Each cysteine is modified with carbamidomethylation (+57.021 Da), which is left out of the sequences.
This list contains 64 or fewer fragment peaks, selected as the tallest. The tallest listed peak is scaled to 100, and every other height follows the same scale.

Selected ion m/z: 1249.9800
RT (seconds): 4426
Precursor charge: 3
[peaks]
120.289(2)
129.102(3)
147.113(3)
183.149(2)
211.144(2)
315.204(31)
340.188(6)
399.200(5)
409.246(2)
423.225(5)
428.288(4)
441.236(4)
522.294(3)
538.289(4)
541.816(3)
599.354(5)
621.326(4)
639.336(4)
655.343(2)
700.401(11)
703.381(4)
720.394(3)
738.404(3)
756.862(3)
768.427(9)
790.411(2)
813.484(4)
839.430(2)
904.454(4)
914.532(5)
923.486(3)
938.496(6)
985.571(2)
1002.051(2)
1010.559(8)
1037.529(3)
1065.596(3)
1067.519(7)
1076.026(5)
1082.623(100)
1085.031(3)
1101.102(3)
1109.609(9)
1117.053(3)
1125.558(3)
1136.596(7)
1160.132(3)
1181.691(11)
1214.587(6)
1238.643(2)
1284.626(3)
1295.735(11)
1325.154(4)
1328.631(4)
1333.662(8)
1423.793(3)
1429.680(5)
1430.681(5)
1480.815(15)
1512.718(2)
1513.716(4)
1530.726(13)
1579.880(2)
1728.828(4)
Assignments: 147.113 [y1] | 315.204 [y3] | 428.288 [y4] | 599.354 [y6] | 700.401 [y7] | 813.484 [y8] | 914.532 [y9] | 985.571 [y10] | 1082.623 [y11] | 541.816 [y11++] | 1181.691 [y12] | 1295.735 [y13] | 1423.793 [y14] | 1480.815 [y15] | 1579.880 [y16] | 1010.559 [y20++] | 1109.609 [y22++] | 1160.132 [y23++] | 703.381 [b6] | 790.411 [b7] | 904.454 [b8] | 1067.519 [b9] | 1214.587 [b10] | 1328.631 [b11] | 1429.680 [b12] | 1530.726 [b13] | 1728.828 [b15] | 1085.031 [b19++] | 1333.662 [b24++] | 129.102 [y1-H2O] | 1065.596 [y11-NH3] | 1002.051 [y20-NH3++] | 1101.102 [y22-NH3++] | 1512.718 [b13-H2O] | 756.862 [b13-H2O++] | 1076.026 [b19-H2O++] | 1125.558 [b20-H2O++] | 1325.154 [b24-NH3++] | 183.149 [PL-CO internal] | 211.144 [PL internal] | 340.188 [PLE internal] | 399.200 [VGQN internal] | 409.246 [PTPL internal] | 441.236 [TPLE internal] | 538.289 [PTPLE internal] | 639.336 [PTPLET internal] | 1430.681 [b12 iso1] | 1513.716 [b13-H2O iso1]
Best candidate: KLGEFQSNYFNTTPTPLETVGQNVPATITGNIPAK
Match confidence: 0.99
Next best: none in contention
Modified residues: none
Calculated monoisotopic mass: 3746.9156 Da
Cleavages seen: 23 of 34
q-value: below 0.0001

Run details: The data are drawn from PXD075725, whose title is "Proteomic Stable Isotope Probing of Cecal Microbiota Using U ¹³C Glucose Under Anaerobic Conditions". Sample details: organism: mouse cecal microbiota; treatment: 100% U-13C glucose labelling; medium: deoxygenated M9 medium with 0.3 g/L sodium thioglycolate; setting: anaerobic incubation. Proteolytic enzyme: trypsin. Fragmentation by HCD; spectra measured on Orbitrap Fusion Lumos.